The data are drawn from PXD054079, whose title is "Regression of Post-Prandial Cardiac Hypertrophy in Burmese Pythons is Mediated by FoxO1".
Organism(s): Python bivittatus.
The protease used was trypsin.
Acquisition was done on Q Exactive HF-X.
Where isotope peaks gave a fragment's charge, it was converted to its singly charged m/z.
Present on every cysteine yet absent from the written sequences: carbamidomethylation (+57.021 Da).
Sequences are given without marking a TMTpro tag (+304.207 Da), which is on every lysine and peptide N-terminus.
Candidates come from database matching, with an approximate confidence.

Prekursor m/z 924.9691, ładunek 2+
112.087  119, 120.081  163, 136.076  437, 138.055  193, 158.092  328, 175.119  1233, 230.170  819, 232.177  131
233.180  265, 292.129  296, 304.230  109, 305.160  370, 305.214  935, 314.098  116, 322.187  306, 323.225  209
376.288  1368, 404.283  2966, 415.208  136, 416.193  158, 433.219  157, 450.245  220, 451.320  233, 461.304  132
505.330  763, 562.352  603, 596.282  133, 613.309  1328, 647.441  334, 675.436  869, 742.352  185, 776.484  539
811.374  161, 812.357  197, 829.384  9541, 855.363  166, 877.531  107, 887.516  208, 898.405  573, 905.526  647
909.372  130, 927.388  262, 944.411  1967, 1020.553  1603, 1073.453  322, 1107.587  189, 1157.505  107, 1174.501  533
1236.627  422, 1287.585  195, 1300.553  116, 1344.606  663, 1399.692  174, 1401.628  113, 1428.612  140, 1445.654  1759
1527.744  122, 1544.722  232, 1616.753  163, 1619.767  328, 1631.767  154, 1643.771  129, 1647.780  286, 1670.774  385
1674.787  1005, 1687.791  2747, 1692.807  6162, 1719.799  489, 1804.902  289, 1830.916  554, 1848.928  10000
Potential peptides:
1) VTGLTEN[+0.9840]SEYQFR (near certain, 99%)
Mods: deamidation on N7
Formula: C75[13C]7H126N18[15N]2O28
Calculated monoisotopic mass: 1847.9226 Da
Precursor error: +0.6 ppm
Matched intensity: 72%
Bonds covered: 12 of 12
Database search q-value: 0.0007
Protein match: Titin (TTN, A0A9F5I8Y1)
Protein's organism: Python bivittatus
Measured neutral mass: 1847.924 Da
Order not fixed by the main ion series: none
Peak assignments:
imm R-NH3 112.087
imm F 120.081
imm Y 136.076
y1-NH3 158.092
y1 175.119
int YQ 292.129
y2-NH3 305.160
tag ion 305.214
y2 322.187
a1 376.288
b1 404.283
y3-NH3 433.219
y3 450.245
b2 505.330
b3 562.352
y4-NH3 596.282
y4 613.309
a4 647.441
b4 675.436
y5 742.352
b5 776.484
y6-H2O 811.374
y6-NH3 812.357
y6 829.384
a6 877.531
b6-H2O 887.516
b6 905.526
y7-NH3 927.388
y7 944.411
b7 1020.553
y8 1073.453
b8 1107.587
y9 1174.501
b9 1236.627
y10 1287.585
y11 1344.606
b10 1399.692
y12 1445.654
b11 1527.744
prec 1848.928